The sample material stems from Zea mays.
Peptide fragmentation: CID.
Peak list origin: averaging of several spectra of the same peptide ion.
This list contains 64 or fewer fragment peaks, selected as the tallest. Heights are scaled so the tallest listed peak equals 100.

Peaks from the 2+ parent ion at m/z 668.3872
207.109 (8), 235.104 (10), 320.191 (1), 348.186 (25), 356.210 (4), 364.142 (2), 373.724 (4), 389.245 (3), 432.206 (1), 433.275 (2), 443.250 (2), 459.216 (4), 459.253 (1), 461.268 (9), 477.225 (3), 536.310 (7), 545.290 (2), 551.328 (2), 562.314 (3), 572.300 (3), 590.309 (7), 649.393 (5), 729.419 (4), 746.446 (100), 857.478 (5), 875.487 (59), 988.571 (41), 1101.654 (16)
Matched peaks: 389.25 = y3 +TLR | 536.31 = y4 +F | 649.39 = y5 +L | 746.45 = y6 +P | 373.72 = y6^2+ | 875.49 = y7 +E | 988.57 = y8 +L | 1101.65 = y9 +L | 551.33 = y9^2+ | 235.10 = b2 +SF | 348.19 = b3 +L | 461.27 = b4 +L | 590.31 = b5 +E | 729.42 = y6-NH3 | 857.48 = y7-H2O | 572.30 = b5-H2O | 207.11 = a2 | 320.19 = a3 | 433.28 = a4 | 562.31 = a5 | 356.21 = int. LLE | 459.25 = int. PLFT
Putative peptide: SFLLEPLFTLR
How sure: 99%
Modifications: none | Chemical formula: C65H102N14O16 | Monoisotopic mass: 1334.7598 Da | Intensity explained: 96% | Bonds covered: 7 of 10